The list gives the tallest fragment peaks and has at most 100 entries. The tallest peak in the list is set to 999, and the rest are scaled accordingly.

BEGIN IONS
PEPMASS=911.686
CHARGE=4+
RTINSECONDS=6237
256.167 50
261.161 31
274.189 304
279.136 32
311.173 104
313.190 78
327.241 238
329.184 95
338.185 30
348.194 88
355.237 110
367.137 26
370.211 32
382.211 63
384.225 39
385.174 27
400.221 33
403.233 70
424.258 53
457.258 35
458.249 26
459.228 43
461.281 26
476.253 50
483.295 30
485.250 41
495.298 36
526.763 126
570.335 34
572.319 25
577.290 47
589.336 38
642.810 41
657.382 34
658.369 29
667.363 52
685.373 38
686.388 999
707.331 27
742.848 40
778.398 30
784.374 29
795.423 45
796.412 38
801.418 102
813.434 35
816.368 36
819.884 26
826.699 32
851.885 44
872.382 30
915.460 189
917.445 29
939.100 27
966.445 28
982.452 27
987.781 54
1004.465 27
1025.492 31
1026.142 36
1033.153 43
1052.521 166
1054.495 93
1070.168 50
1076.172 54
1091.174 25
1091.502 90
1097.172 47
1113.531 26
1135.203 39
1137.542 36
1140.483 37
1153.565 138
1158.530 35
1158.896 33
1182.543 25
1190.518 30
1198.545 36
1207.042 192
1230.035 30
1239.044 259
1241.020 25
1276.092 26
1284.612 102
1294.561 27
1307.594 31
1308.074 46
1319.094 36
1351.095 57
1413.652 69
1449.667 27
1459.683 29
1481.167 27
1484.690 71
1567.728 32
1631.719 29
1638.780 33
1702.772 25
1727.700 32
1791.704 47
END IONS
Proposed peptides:
* VAAIQSIFISHPTGEMMQAM[Oxidation]AEMTHNDPSVEVR (0.98)
PTMs: oxidation on M20; Formula: C154H247N43O51S4; Monoisotopic mass: 3642.6939 Da; Backbone bonds with an ion: 20 of 32; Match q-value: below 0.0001; Observed mass: 3642.715 Da
Fragment matches:
- y2, 274.189
- y3, 403.233
- y5, 589.336
- y6, 686.388
- y7, 801.418
- y8, 915.460
- y9, 1052.521
- y9²⁺, 526.763
- y10, 1153.565
- y10²⁺, 577.290
- y11, 1284.612
- y11²⁺, 642.810
- y12, 1413.652
- y12²⁺, 707.331
- y13, 1484.690
- y13²⁺, 742.848
- y14, 1631.719
- y14²⁺, 816.368
- y15, 1702.772
- y15²⁺, 851.885
- y21²⁺, 1190.518
- y22²⁺, 1239.044
- y24²⁺, 1351.095
- y26²⁺, 1481.167
- y26³⁺, 987.781
- y28³⁺, 1054.495
- y29³⁺, 1097.172
- b4, 355.237
- b5, 483.295
- b6, 570.335
- y14-CH4SO, 1567.728
- y14-CH4SO²⁺, 784.374
- y15-CH4SO²⁺, 819.884
- y22-CH4SO²⁺, 1207.042
- y22-H2O²⁺, 1230.035
- y24-CH4SO²⁺, 1319.094
- a4, 327.241
- int AAI, 256.167
- int IF, 261.161
- int IQS-H2O, 311.173
- int AIQ, 313.190
- int IQS, 329.184
- int ISH, 338.185
- int SIF, 348.194
- int HND, 367.137
- int AAIQ, 384.225
- int PTGE, 385.174
- int AIQS, 400.221
- int SIFI, 461.281
- int QSIF, 476.253

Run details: Material from Bombyx mori was analysed. Recorded for this sample: material: whole animal; time: egg, freshly laid (white); stage: egg. Digestion of the proteins employed trypsin. Fragment spectra were generated by HCD and measured on Orbitrap Exploris 480.